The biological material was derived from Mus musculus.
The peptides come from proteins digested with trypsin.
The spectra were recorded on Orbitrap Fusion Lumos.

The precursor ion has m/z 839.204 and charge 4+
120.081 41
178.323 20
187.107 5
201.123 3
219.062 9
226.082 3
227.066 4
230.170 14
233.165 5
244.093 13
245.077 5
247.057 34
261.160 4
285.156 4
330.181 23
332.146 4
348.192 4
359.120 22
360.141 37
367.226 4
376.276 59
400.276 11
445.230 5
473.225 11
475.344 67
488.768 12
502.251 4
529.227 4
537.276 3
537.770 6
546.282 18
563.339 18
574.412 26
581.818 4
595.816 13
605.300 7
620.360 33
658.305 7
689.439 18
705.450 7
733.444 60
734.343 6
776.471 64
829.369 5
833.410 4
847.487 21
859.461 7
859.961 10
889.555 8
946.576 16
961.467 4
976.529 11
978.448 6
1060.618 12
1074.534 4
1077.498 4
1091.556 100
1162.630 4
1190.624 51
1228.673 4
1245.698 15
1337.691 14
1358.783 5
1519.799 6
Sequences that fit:
* (tmt)-GLYGINEDVFLSVPC(mmts)ILGQNGISDVVK(tmt): 99%
Modifications: a TMT 6/10/11-plex tag on the N-terminus, methylthio (MMTS) blocking on C15 and a TMT 6/10/11-plex tag on K27
Molecular formula: C145[13C]8H247N33[15N]2O44S2
Monoisotopic mass: 3352.7817 Da
Share of listed intensity explained: 87%
Backbone bonds with an ion: 20 of 26
From protein: L-lactate dehydrogenase A chain (Ldha, P06151)
Neutral mass: 3352.787 Da
Order not shown by the fragments: G1-L2, L11-V13, P14-I16, G18-Q19
Labelled peaks: 120.081 [immonium F], 187.107 [SV internal], 201.123 [LS internal], 219.062 [PC(mmts)-28 internal], 226.082 [NE-18 internal], 227.066 [ED-18 internal], 230.170 [cleaved tag], 233.165 [FL-28 internal], 244.093 [NE internal], 245.077 [ED internal], 247.057 [PC(mmts) internal], 261.160 [FL internal], 285.156 [GIN internal], 330.181 [FLS-18 internal], 348.192 [FLS internal], 359.120 [NED internal], 360.141 [PC(mmts)I internal], 376.276 [y1], 400.276 [b2], 473.225 [PC(mmts)IL internal], 475.344 [y2], 563.339 [b3], 574.412 [y3], 620.360 [b4], 658.305 [PC(mmts)ILGQ internal], 689.439 [y4], 705.450 [a5], 733.444 [b5], 776.471 [y5], 847.487 [b6], 859.461 [y14(2+)], 859.961 [y14(2+) M+1], 889.555 [y6], 946.576 [y7], 976.529 [b7], 1060.618 [y8], 1074.534 [b8-17], 1091.556 [b8], 1162.630 [a9], 1190.624 [b9], 1228.673 [y10-17], 1245.698 [y10], 1337.691 [b10], 1358.783 [y11], 1519.799 [b12-18]